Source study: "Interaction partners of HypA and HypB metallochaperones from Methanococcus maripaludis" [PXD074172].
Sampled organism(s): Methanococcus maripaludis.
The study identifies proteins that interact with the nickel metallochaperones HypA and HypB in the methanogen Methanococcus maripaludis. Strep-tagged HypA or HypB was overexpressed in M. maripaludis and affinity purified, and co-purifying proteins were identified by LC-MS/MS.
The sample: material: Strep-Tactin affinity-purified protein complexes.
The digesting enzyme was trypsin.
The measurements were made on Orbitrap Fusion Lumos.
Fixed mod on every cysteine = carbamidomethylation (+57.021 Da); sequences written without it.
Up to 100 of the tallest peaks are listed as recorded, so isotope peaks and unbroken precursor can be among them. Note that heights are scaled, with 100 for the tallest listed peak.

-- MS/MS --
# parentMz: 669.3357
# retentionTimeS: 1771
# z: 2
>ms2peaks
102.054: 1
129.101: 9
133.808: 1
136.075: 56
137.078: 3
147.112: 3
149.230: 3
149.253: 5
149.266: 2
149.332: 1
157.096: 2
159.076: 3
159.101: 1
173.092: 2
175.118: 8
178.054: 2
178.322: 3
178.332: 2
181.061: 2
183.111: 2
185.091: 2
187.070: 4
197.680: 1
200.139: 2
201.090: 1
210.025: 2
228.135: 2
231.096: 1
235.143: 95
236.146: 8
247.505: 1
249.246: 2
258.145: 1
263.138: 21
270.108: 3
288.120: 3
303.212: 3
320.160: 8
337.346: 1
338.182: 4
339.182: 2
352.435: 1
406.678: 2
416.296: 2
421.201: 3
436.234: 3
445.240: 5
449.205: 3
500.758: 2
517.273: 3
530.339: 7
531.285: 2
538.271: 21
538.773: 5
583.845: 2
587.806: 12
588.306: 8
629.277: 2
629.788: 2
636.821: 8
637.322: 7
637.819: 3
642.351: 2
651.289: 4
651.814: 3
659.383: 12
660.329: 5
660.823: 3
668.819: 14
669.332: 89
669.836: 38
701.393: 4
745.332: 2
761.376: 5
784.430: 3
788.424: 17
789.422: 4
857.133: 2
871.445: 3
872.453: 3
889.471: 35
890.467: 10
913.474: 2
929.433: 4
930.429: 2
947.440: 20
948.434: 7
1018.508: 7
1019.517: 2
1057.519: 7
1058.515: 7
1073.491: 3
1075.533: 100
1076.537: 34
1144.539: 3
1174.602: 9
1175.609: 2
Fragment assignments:
y1 +K 147.11
y2 +R 303.21
y3 +L 416.30
y4 +N 530.34
y5 +E 659.38
y6 +E 788.42
y7 +T 889.47
y7++ 445.24
y8 +E 1018.51
y9 +G 1075.53
y9++ 538.27
y10 +V 1174.60
y10++ 587.81
b2 +YV 263.14
b3 +G 320.16
b4 +E 449.21
y1-H2O 129.10
y5-NH3 642.35
y7-H2O++ 436.23
y8-H2O++ 500.76
y9-H2O 1057.52
a2 235.14
prec-H2O++ 660.33
prec-NH3++ 660.82
prec++ 669.33
int VG 157.10
int GE-CO 159.08
int GE 187.07
int NL-CO 200.14
int NL 228.14
int ET 231.10
int GET-H2O 270.11
int GET 288.12
imm E 102.05
imm Y 136.08
imm Y 13C 137.08
a2 13C 236.15
y9++ 13C 538.77
y10++ 13C 588.31
prec++ 13C 669.84
y6 13C 789.42
y7 13C 890.47
y8 13C 1019.52
y9-H2O 13C 1058.52
y9 13C 1076.54
y10 13C 1175.61
Potential peptides:
- YVGETEENLRK (0.99)
Mods: none
Mass error: -4.1 ppm
Backbone bonds with an ion: 10 of 10
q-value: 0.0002
Neutral mass: 1336.657 Da
Residues the ladder does not order: none